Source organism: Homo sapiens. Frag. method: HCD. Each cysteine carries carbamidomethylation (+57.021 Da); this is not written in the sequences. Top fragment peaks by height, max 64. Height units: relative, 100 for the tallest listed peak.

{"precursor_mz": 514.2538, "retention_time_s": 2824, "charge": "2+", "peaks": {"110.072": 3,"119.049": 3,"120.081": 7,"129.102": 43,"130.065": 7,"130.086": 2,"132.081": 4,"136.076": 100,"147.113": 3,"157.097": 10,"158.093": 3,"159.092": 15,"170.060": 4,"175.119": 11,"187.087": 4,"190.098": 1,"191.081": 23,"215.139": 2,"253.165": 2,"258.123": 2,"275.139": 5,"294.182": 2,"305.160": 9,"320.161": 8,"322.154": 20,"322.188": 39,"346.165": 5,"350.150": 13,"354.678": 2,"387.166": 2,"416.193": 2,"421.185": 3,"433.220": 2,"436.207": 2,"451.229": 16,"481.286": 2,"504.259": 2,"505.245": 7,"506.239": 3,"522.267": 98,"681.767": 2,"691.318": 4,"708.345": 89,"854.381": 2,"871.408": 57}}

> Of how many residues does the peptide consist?
Number of residues: 8.

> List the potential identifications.
GVYWAEFR
Chance of being right: 99%

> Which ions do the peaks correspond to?
175.119 → y1
322.188 → y2
451.229 → y3
522.267 → y4
708.345 → y5
354.678 → y5++
871.408 → y6
436.207 → y6++
157.097 → b2
320.161 → b3
506.239 → b4
158.093 → y1-NH3
305.160 → y2-NH3
433.220 → y3-H2O
504.259 → y4-H2O
691.318 → y5-NH3
346.165 → y5-NH3++
854.381 → y6-NH3
129.102 → a2
505.245 → p-H2O++
258.123 → internal-WA
322.154 → internal-YW-CO
350.150 → internal-YW
387.166 → internal-WAE
421.185 → internal-YWA
120.081 → F immonium
136.076 → Y immonium
159.092 → W immonium

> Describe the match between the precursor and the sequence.
Since the calculated m/z is 514.2534, the error works out to +0.7 ppm.

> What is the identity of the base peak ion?
The annotation at m/z 136.076 is Y immonium, which stands for the immonium ion of tyrosine.

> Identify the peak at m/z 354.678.
The ion y5++ gives the peak at m/z 354.678; it corresponds to the last 5 residues (WAEFR), charge 2+.